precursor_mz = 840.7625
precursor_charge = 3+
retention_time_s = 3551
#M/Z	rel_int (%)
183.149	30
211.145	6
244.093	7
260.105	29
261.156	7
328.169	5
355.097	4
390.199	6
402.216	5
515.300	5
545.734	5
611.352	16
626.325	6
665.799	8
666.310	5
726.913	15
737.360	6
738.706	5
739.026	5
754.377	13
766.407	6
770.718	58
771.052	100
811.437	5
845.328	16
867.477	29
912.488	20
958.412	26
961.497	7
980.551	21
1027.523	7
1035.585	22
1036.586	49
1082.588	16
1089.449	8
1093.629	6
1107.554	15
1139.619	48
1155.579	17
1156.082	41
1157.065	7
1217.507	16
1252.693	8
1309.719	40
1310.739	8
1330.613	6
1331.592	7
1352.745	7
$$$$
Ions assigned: [(261.16, "y(2)"), (390.20, "y(3)"), (626.33, "y(5)"), (754.38, "y(6)"), (867.48, "y(7)"), (980.55, "y(8)"), (1093.63, "y(9)"), (611.35, "y(10)(2+)"), (1352.75, "y(11)"), (1155.58, "y(19)(2+)"), (770.72, "y(19)(3+)"), (211.15, "b(2)"), (737.36, "y(6)-NH3"), (183.15, "a(2)"), (771.05, "y(19)(3+) iso1"), (1156.08, "y(19)(2+) iso1")]
ID: PIPPEYDNEIMQLLIQHVENK
Assignment confidence: 99%
Modified residues: none | Precursor error: -2.9 ppm | Backbone bonds with an ion: 10 of 20 | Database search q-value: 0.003 | Protein match: Succinate dehydrogenase assembly factor 2, mitochondrial (NEZAVI_LOCUS3932, A0A9P0E9E0) | Residues: 116-136

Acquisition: The sample originates from Nezara viridula. Sample details: material: salivary glands; sex and stage: mature female; extract: soluble protein extract, trypsin digest. Peptides were produced with trypsin as the protease. For these measurements the instrument was Q Exactive Plus.